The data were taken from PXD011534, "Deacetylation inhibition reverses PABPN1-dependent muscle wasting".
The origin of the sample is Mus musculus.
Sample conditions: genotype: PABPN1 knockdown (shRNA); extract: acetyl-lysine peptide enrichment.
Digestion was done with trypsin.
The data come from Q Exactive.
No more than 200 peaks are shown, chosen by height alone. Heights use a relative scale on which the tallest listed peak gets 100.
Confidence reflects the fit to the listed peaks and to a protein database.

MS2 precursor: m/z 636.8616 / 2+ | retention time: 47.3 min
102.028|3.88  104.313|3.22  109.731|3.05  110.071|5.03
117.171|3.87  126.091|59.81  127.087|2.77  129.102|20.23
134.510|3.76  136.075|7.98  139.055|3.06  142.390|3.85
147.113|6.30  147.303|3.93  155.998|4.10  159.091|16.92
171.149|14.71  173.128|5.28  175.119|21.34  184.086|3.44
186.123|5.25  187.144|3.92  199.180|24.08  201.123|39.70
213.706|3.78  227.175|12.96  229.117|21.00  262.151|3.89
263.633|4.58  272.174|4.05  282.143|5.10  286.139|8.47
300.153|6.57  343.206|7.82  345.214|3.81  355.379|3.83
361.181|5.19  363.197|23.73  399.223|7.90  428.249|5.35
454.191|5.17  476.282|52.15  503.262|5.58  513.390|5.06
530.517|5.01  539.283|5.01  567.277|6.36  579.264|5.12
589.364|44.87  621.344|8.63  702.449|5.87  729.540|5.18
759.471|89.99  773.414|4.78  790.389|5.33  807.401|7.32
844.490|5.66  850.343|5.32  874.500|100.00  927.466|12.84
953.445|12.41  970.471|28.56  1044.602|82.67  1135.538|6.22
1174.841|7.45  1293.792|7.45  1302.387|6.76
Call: VEK(ac)DGLILTSR (near certain)
Mods: acetylation on K3
Chemical formula: C55H97N15O19
Calculated monoisotopic mass: 1271.7085 Da
Mass error: +0.1 ppm
Backbone bonds with an ion: 9 of 10
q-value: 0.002
Taxon: Mus musculus
Measured neutral mass: 1271.709 Da
Order not shown by the fragments: V1-E2
Matched peaks: imm K(ac)-NH3 = 126.091 | y1 = 175.119 | internal-LI-CO = 199.180 | a2 = 201.123 | internal-LI = 227.175 | b2 = 229.117 | y2 = 262.151 | internal-EK(ac)-H2O = 282.143 | b5^2 = 286.139 | internal-EK(ac) = 300.153 | y3 = 363.197 | b3 = 399.223 | y4 = 476.282 | y5 = 589.364 | y6 = 702.449 | y7 = 759.471 | y8 = 874.500 | y9 = 1044.602